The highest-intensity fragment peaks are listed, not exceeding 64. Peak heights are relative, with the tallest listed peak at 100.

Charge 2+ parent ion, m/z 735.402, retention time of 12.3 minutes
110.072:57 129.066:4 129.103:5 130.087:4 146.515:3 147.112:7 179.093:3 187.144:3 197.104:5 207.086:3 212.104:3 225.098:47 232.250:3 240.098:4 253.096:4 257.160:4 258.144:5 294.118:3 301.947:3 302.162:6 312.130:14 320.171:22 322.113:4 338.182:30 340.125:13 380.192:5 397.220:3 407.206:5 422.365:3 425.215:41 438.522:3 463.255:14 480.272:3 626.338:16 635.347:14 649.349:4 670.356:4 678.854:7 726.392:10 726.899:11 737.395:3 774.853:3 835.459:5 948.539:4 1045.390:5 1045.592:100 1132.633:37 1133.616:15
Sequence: ISHSPLVSSVSTQK
Certainty: very strong
Modified residues: none | Calculated mass: 1468.7886 Da | Intensity explained: 84% | Bond coverage: 8 of 13 | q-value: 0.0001 | Protein's organism: Helicobacter pylori | Neutral mass: 1468.789 Da
Labelled peaks: 147.112 [y1], 463.255 [y4], 649.349 [y6], 835.459 [y8], 948.539 [y9], 1045.592 [y10], 1132.633 [y11], 678.854 [y13++], 338.182 [b3], 425.215 [b4], 635.347 [b6], 129.103 [y1-H2O], 130.087 [y1-NH3], 257.160 [y2-H2O], 258.144 [y2-NH3], 626.338 [y12-H2O++], 670.356 [y13-NH3++], 320.171 [b3-H2O], 407.206 [b4-H2O], 397.220 [a4], 726.392 [precursor-H2O++], 726.899 [precursor-NH3++], 197.104 [internal-SH-CO], 207.086 [internal-SH-H2O], 225.098 [internal-SH], 294.118 [internal-SHS-H2O], 312.130 [internal-SHS], 110.072 [imm. H]

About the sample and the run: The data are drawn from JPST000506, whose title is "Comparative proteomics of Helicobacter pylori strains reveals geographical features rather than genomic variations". Conditions of this sample: organism: Helicobacter pylori. The digesting enzyme was trypsin.